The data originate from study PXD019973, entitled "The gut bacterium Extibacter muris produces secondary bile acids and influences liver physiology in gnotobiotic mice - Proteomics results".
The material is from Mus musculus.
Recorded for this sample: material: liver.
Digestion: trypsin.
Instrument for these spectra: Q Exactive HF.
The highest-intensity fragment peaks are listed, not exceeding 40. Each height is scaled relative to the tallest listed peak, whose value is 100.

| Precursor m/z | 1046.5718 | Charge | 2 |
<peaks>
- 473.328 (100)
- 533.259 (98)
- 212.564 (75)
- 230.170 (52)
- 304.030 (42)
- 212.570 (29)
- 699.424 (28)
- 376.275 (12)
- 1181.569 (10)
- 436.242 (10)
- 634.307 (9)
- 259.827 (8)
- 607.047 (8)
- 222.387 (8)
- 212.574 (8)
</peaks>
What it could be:
1) (tmt)-GMN(deam)TLVGYDLVPEPK(tmt) (prob. 0.90)
Modified residues: a TMT 6/10/11-plex tag on the N-terminus, deamidation on N3 and a TMT 6/10/11-plex tag on K15
Error: -1.8 ppm
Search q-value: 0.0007
Measured neutral mass: 2091.129 Da
Identified fragments: intact tag = 230.170 | y1 = 376.275 | y2 = 473.328 | b3 = 533.259 | b4 = 634.307 | y4 = 699.424 | b9 = 1181.569